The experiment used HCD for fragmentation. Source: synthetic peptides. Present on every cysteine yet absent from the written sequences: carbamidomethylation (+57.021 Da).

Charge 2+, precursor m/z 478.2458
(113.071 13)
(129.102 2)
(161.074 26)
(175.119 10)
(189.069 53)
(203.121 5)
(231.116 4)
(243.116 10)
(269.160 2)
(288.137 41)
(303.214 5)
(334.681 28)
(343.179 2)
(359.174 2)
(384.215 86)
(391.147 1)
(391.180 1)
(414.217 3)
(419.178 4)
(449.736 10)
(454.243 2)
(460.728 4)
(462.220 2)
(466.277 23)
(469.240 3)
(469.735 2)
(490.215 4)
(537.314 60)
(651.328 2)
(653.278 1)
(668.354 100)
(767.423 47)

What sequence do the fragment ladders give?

The 2+ precursor at m/z 478.2458 corresponds to a neutral mass of 954.477 Da.

y series, read from the C-terminus, beginning at water plus a proton (19.018):
y1 175.119: +156.101 = R
y2 303.214: +128.095 = K
y3 466.277: +163.063 = Y
y4 537.314: +71.037 = A
y5 668.354: +131.040 = M
y6 767.423: +99.069 = V
Step from the last y ion to MH+: 188.06 = a gap that fits G + M, or S + T (order open)

b series, N-terminal end first, starting from the mass of a proton (1.007):
b2 189.069: +188.062 = a gap that fits G + M, or S + T (order open)
b3 288.137: +99.068 = V
b4 419.178: +131.041 = M
b5 490.215: +71.037 = A
b6 653.278: +163.063 = Y
From the final b ion to the whole peptide (MH+ minus water): 284.20 = a gap that fits K + R (order open)

That gives [gap 188.062]VMAYKR; these steps do not settle the rest.

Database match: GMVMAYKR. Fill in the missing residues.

188.062 Da is GM, whose residues add up to 188.062.
Calculated mass 954.478 Da; observed 954.477 Da.

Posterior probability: 99%
Ions assigned:
* 175.119 = y1
* 303.214 = y2
* 466.277 = y3
* 537.314 = y4
* 269.160 = y4++
* 668.354 = y5
* 334.681 = y5++
* 767.423 = y6
* 384.215 = y6++
* 449.736 = y7++
* 189.069 = b2
* 288.137 = b3
* 419.178 = b4
* 490.215 = b5
* 653.278 = b6
* 651.328 = y5-NH3
* 161.074 = a2
* 391.180 = a4
* 462.220 = a5
* 469.240 = parent-H2O++
* 469.735 = parent-NH3++
* 203.121 = int. MV-CO
* 231.116 = int. MV